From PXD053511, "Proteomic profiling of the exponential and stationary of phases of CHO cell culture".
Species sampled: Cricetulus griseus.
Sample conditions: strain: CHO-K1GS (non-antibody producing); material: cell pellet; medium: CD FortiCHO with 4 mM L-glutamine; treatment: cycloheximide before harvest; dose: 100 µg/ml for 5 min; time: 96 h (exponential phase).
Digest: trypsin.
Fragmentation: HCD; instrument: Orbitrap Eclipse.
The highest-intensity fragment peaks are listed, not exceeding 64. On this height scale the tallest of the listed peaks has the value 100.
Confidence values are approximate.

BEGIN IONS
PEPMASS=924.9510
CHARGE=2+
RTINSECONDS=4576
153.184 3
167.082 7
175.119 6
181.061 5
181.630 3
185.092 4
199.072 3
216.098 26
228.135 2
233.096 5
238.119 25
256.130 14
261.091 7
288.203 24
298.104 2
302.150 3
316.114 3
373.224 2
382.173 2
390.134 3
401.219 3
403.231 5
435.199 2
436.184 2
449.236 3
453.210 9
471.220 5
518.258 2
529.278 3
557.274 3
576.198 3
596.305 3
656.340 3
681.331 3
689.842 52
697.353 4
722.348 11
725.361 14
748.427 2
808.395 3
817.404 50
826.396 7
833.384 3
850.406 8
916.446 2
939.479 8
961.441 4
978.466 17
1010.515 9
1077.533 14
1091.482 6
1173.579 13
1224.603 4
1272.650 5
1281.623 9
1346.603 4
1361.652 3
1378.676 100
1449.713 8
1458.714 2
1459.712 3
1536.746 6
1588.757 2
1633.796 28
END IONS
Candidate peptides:
#1 SQPSAPGFVQQGFDDLR	very strong
PTMs: none | Formula: C81H121N23O27 | Monoisotopic mass: 1847.8802 Da | Share of listed intensity explained: 81% | Backbone bonds with an ion: 14 of 16 | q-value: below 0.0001 | Measured neutral mass: 1847.887 Da | Residues whose order the peaks leave open: S1-Q2, G12-F13
Labelled peaks:
PS-H2O internal 167.082
y(1) 175.119
PS internal 185.092
b(2)-NH3 199.072
b(2) 216.098
VQ internal 228.135
PSA-H2O internal 238.119
PSA internal 256.130
y(2) 288.203
PGF internal 302.150
b(4)-H2O 382.173
PGFV internal 401.219
y(3) 403.231
b(5)-H2O 453.210
b(5) 471.220
y(4) 518.258
PGFVQ internal 529.278
PSAPGF internal 557.274
y(12)-NH3²⁺ 681.331
y(12)²⁺ 689.842
y(6) 722.348
y(13)²⁺ 725.361
y(15)-H2O²⁺ 808.395
y(15)²⁺ 817.404
y(7)-NH3 833.384
y(7) 850.406
y(8)-NH3 961.441
y(8) 978.466
y(9) 1077.533
y(10) 1224.603
y(11) 1281.623
y(12)-NH3 1361.652
y(12) 1378.676
y(13) 1449.713
y(14) 1536.746
y(15) 1633.796
Probable second peptide in the scan: MEEGEVYAIETFGSTGK (2+, m/z 924.43): b(2) 261.091, b(3) 390.134, y(5) 449.236, b(5) 576.198, y(6) 596.305, y(7) 697.353, y(8) 826.396, y(9) 939.479, y(10) 1010.515, y(11) 1173.579, y(12) 1272.650, y(14) 1458.714